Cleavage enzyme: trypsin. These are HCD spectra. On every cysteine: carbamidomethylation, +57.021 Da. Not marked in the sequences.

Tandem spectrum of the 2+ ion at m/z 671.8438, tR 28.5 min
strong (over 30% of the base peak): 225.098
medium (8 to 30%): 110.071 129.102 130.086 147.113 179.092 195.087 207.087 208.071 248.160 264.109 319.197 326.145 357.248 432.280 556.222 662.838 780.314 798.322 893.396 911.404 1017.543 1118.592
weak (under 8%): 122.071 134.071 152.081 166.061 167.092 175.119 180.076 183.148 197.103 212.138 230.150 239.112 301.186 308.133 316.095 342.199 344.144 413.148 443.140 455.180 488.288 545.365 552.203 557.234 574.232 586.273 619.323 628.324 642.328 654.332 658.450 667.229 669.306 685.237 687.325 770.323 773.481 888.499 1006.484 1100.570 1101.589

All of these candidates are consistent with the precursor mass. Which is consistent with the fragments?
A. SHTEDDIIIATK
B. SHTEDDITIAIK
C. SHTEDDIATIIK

A, sequence SHTEDDIIIATK. Ion matches (b and y): 17 for A, 13 for B and 13 for C.

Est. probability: 99%
Peak identities: 147.11 is y1 +K, 248.16 is y2 +T, 319.20 is y3 +A, 432.28 is y4 +I, 545.37 is y5 +I, 658.45 is y6 +I, 773.48 is y7 +D, 888.50 is y8 +D, 1017.54 is y9 +E, 1118.59 is y10 +T, 628.32 is y11 2+ +H, 225.10 is b2 +SH, 326.15 is b3 +T, 455.18 is b4 +E, 685.24 is b6 +DD, 798.32 is b7 +I, 911.40 is b8 +I, 129.10 is y1-H2O, 130.09 is y1-NH3, 230.15 is y2-H2O, 301.19 is y3-H2O, 1100.57 is y10-H2O, 619.32 is y11-H2O 2+, 207.09 is b2-H2O, 308.13 is b3-H2O, 552.20 is b5-H2O, 667.23 is b6-H2O, 780.31 is b7-H2O, 893.40 is b8-H2O, 1006.48 is b9-H2O, 197.10 is a2, 662.84 is parent-H2O 2+, 239.11 is int(HT), 342.20 is int(DII), 344.14 is int(DDI), 110.07 is imm H